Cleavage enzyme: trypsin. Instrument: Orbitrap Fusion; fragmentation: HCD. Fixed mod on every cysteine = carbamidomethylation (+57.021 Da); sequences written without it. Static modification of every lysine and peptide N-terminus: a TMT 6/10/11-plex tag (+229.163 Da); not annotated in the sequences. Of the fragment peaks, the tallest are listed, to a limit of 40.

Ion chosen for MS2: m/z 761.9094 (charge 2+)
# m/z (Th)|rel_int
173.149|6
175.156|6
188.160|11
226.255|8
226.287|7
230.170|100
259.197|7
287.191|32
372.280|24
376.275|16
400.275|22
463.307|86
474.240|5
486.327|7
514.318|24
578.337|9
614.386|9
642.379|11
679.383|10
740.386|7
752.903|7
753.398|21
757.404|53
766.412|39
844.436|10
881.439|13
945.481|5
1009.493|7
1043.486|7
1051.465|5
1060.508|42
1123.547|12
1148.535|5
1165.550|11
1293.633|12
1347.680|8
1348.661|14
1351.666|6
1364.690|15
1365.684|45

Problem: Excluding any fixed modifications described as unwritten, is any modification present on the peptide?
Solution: No modification to report.

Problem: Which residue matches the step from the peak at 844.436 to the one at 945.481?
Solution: Observed 101.045, residue mass 101.048, matched to threonine (T).

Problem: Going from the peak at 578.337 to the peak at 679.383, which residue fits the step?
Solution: The two peaks differ by 101.046; this matches threonine (T), residue mass 101.048.

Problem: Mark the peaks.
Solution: tag ion = 230.17, a1 = 259.20, b1 = 287.19, a2 = 372.28, y1 = 376.28, b2 = 400.28, y2 = 463.31, a3 = 486.33, b3 = 514.32, y3 = 578.34, b4 = 642.38, y4 = 679.38, precursor-H2O++ = 752.90, precursor-NH3++ = 753.40, b5 = 757.40, y5 = 766.41, b6 = 844.44, y6 = 881.44, b7 = 945.48, y7 = 1009.49, b8-NH3 = 1043.49, b8 = 1060.51, y8 = 1123.55

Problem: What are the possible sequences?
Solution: GLNQDSTDSK (high, 99%)

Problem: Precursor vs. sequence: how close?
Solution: theoretical_mz=761.9093; error=+0.1 ppm.